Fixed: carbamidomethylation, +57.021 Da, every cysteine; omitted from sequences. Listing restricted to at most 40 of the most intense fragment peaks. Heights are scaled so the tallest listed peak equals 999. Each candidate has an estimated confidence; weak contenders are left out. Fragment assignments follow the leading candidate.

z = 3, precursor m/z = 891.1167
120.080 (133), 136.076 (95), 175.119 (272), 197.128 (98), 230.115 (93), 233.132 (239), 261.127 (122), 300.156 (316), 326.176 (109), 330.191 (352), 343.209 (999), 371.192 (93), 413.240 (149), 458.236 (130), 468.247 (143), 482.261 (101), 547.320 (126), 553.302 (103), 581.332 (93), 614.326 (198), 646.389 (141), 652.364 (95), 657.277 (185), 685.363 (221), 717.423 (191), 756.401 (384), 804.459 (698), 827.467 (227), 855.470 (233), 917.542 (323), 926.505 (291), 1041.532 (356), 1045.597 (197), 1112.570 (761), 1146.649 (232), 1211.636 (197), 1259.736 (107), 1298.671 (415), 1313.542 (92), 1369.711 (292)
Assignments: 175.119 [y1 +R] | 547.320 [y5] | 646.389 [y6 +V] | 717.423 [y7 +A] | 804.459 [y8 +S] | 917.542 [y9 +I] | 1045.597 [y10 +Q] | 1146.649 [y11 +T] | 1259.736 [y12 +L] | 261.127 [b2 +M(+15.99)I] | 1313.542 [b10] | 657.277 [b10(2+)] | 197.128 [b2-CH4SO] | 233.132 [a2] | 136.076 [imm(Y)]
Best hit: M(+15.99)IEEDKYCIDVLTQISAVTSALR
How sure: 0.99
Modified residues: oxidation on M1 | Molecular formula: C114H191N29O40S2 | Precursor error: +1.4 ppm | Bond coverage: 11 of 22 | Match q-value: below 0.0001 | Source protein: Copper-sensing transcriptional repressor RicR (ricR, O07434) | Precursor neutral mass: 2670.328 Da | Order taken from the database: M1-I2, E3-D10, T19-L22
Probably co-isolated: ADLLASVADAVAAGVDPAR, charge 2, m/z 891.47; its peaks: 300.156 [b3] | 343.209 [y3] | 413.240 [b4] | 458.236 [y4] | 614.326 [y6] | 685.363 [y7] | 756.401 [y8] | 855.470 [y9] | 926.505 [y10] | 1041.532 [y11] | 1112.570 [y12] | 1211.636 [y13] | 1298.671 [y14] | 1369.711 [y15]

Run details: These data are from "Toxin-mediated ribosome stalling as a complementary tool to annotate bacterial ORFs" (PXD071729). The sample material stems from Mycobacterium tuberculosis H37Rv. The peptides result from digestion with trypsin. Analysis was carried out on Orbitrap Eclipse.